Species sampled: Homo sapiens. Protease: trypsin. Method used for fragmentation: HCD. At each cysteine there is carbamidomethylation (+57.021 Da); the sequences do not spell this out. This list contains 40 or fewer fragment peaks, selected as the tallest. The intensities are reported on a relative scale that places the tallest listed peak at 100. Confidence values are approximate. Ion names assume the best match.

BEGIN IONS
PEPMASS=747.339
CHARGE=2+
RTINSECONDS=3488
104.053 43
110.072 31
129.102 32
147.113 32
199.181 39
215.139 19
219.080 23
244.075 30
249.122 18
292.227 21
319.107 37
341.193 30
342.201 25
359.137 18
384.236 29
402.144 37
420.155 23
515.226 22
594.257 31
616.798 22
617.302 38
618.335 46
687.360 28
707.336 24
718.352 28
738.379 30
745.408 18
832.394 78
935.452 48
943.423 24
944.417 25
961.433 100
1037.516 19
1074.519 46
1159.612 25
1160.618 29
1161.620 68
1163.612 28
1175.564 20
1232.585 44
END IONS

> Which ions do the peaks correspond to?
y1 = 147.113, y3 = 341.193, y5 = 617.302, y6 = 718.352, y7 = 832.394, y8 = 961.433, y9 = 1074.519, y10 = 1175.564, y11 = 1232.585, y11(2+) = 616.798, b3 = 319.107, b4 = 420.155, y1-H2O = 129.102, y8-H2O = 943.423, y8-NH3 = 944.417, b2-H2O = 244.075, b4-H2O = 402.144, b5-H2O = 515.226, internal TL = 215.139, internal TF = 249.122, immonium M = 104.053, immonium H = 110.072

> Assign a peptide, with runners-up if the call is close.
[Carbamyl]-SMGTLENTFEGHK - confident

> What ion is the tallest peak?
At m/z 961.433 the ion is y8, which denotes the last 8 residues (ENTFEGHK), charge 1+.

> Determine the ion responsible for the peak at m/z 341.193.
For m/z 341.193, the assignment is y3: the last 3 residues (GHK), charge 1+.